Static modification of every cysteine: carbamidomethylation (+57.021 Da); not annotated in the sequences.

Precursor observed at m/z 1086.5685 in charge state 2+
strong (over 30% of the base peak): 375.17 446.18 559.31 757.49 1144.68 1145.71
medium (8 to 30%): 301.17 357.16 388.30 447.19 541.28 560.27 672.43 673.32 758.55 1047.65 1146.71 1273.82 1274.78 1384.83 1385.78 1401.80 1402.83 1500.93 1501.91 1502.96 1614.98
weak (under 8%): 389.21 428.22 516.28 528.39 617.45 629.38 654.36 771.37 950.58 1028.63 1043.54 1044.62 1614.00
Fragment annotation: 301.17 -> b3-NH3, 357.16 -> b4-H2O, 375.17 -> b4, 388.30 -> y4, 389.21 -> y4 M+1, 428.22 -> b5-H2O, 446.18 -> b5, 447.19 -> b5 M+1, 516.28 -> y5, 541.28 -> b6-H2O, 559.31 -> b6, 560.27 -> b6 M+1, 617.45 -> y6, 654.36 -> b7-H2O, 672.43 -> b7, 673.32 -> b7 M+1, 771.37 -> b8, 950.58 -> y9, 1028.63 -> b10, 1047.65 -> y10, 1144.68 -> y11, 1145.71 -> y11 M+1, 1273.82 -> y12, 1274.78 -> y12 M+1, 1384.83 -> y13-NH3, 1385.78 -> y13-NH3 M+1, 1401.80 -> y13, 1402.83 -> y13 M+1, 1500.93 -> y14, 1614.00 -> y15
Proposed peptides:
- (+27.99)-DSSGALIVQEPPSFVTKPGSK (confidence 0.85)
- something unlisted (confidence 0.15)
Mods: formylation on the N-terminus
Elemental formula: C96H154N24O33
Calculated monoisotopic mass: 2171.1110 Da
Error: +5.3 ppm
Share of listed intensity explained: 83%
Bonds covered: 12 of 20
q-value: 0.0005
Source protein: Titin (TTN, Q8WZ42)
Location: 5122-5142
Organism: Homo sapiens
Precursor neutral mass: 2171.122 Da
Stretches of unproven order: D1-G4, S13-V15, P18-K21

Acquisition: Origin (species): Homo sapiens. Cryosections lysed in SDS buffer with sonication, reduced (TCEP), alkylated (IAA), S-Trap trypsin digestion; nano-LC C18 120 min gradient, DIA acquisition on Orbitrap with iRT standards; MaxQuant library-based LFQ. The sample: material: skeletal muscle biopsy; clinical group: healthy (no neuromuscular disorder); extract: whole tissue protein lysate, tryptic digest. Protein cleavage by trypsin. Note that the data were acquired on Orbitrap Fusion Lumos with HCD fragmentation. Expect fragment mass errors of up to 0.5 m/z.